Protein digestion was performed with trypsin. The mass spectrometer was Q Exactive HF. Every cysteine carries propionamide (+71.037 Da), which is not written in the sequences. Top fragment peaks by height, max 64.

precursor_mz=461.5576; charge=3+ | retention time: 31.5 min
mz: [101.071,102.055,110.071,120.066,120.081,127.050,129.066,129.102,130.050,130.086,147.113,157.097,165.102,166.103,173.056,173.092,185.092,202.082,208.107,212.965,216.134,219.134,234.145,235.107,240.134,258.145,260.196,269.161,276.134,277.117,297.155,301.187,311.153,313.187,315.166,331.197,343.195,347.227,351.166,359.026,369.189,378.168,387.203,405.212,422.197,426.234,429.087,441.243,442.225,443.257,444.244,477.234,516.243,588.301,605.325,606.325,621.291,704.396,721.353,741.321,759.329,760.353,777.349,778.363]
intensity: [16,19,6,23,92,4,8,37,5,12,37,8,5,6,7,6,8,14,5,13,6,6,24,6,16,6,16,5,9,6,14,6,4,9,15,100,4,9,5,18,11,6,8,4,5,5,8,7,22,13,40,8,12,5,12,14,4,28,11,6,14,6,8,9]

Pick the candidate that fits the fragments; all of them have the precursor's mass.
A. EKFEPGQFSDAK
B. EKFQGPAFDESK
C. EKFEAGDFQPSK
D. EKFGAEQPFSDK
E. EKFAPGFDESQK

C, sequence EKFEAGDFQPSK. Matched b and y ion counts: 3 for A, 4 for B, 9 for C, 5 for D and 3 for E.

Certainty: high, 99%
Peak identities: 331.197 y3, 120.081 immonium F, 147.113 y1, 129.102 y1-H2O, 234.145 y2, 442.225 y4-NH3, 102.055 a1, 240.134 b2-H2O, 101.071 immonium Q, 759.329 b7-H2O, 606.325 y5, 130.086 y1-NH3, 516.243 b4-H2O, 721.353 y6, 276.134 int. FQ, 313.187 y3-H2O, 157.097 y3-H2O(2+), 129.066 int. AG, 387.203 b3-H2O, 777.349 b7, 185.092 int. PS, 173.056 int. GD, 441.243 y4-H2O, 216.134 y2-H2O, 277.117 int. FE, 166.103 y3(2+), 258.145 b2, 405.212 b3